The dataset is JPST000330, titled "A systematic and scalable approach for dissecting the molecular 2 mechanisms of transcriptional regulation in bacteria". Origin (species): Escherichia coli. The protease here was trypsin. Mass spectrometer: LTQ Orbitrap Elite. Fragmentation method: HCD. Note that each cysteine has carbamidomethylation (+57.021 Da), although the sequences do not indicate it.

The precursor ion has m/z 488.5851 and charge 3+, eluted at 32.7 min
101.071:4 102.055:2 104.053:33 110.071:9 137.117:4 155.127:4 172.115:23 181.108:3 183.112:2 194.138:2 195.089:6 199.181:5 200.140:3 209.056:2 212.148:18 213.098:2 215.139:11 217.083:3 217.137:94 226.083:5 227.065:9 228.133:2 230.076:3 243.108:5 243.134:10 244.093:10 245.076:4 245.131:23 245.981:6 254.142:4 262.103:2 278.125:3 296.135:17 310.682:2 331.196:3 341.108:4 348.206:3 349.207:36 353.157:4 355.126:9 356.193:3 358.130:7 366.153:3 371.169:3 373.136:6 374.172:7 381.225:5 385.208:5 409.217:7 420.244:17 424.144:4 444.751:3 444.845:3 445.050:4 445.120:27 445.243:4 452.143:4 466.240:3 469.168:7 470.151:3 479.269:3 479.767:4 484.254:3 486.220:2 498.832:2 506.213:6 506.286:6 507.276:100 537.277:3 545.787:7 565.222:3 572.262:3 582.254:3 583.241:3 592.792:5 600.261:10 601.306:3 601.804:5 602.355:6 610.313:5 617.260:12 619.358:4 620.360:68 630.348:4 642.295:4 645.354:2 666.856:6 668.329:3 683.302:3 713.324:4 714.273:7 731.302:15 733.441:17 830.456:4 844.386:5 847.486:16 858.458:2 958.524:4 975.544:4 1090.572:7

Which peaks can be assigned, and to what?
507.276 y5 | 217.137 a2 | 620.360 y6 | 349.207 y3 | 104.053 imm. M | 245.131 b2 | 212.148 y2 | 420.244 y4 | 733.441 y7 | 296.135 int SAH | 847.486 y8 | 731.302 b6 | 617.260 b5 | 215.139 int LE-CO | 244.093 int DQ | 243.134 int LE | 227.065 int ED-H2O | 110.071 imm. H | 355.126 int EDQ-H2O | 409.217 int ISAH | 1090.572 y10 | 714.273 b6-NH3 | 545.787 y10^2 | 374.172 b3 | 666.856 y12^2 | 373.136 int EDQ | 602.355 y6-H2O | 195.089 int HG | 844.386 b7 | 601.804 y11-NH3^2 | 610.313 y11^2 | 243.108 int QN | 353.157 int SAHG | 137.117 y1-H2O | 245.076 int ED | 958.524 y9-NH3 | 101.071 imm. Q | 155.127 y1 | 254.142 y5^2 | 975.544 y9 | 830.456 y8-NH3 | 479.767 y9-NH3^2 | 479.269 y9-H2O^2 | 537.277 y10-NH3^2 | 331.196 y3-H2O | 278.125 int SAH-H2O | 356.193 int QNL | 200.140 int NL-CO | 217.083 int ED-CO | 601.306 y11-H2O^2 | 486.220 int LEDQ | 228.133 int NL | 102.055 imm. E | 194.138 y2-H2O | 310.682 y6^2

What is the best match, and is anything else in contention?
1. MLEDQNLISAHGK(+8) (0.99)

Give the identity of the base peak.
The peak at m/z 507.276 is y5: the last 5 residues (SAHGK), charge 1+.

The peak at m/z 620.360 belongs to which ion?
m/z 620.360 is due to y6, that is, the last 6 residues (ISAHGK), charge 1+.